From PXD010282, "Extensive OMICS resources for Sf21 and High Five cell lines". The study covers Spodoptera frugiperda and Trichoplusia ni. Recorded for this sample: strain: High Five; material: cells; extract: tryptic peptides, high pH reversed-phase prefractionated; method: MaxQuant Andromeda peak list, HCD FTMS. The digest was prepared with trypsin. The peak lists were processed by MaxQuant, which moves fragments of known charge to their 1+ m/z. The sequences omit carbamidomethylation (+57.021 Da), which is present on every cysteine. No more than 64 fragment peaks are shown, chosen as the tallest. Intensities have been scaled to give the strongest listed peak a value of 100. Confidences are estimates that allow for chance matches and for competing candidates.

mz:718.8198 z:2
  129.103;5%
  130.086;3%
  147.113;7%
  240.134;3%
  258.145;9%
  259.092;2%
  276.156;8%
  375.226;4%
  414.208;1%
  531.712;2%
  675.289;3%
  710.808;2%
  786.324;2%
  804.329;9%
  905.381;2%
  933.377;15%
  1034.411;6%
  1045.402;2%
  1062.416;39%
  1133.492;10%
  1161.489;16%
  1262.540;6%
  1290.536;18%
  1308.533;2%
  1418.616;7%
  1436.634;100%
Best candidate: RAGECTEEEVEK (0.99)
Formula: C56H93N17O25S; Error: +0.1 ppm; Backbone bonds with an ion: 7 of 11; Precursor neutral mass: 1435.625 Da
Peak assignments:
y(1)-H2O: 129.103
y(1)-NH3: 130.086
y(1): 147.113
y(2)-H2O: 258.145
int. EE: 259.092
y(2): 276.156
y(3): 375.226
b(4): 414.208
b(9)^2+: 531.712
b(6): 675.289
b(7)-H2O: 786.324
b(7): 804.329
a(8): 905.381
b(8): 933.377
b(9)-NH3: 1045.402
b(9): 1062.416
a(10): 1133.492
b(10): 1161.489
y(11)-H2O: 1262.540
b(11): 1290.536
precursor: 1436.634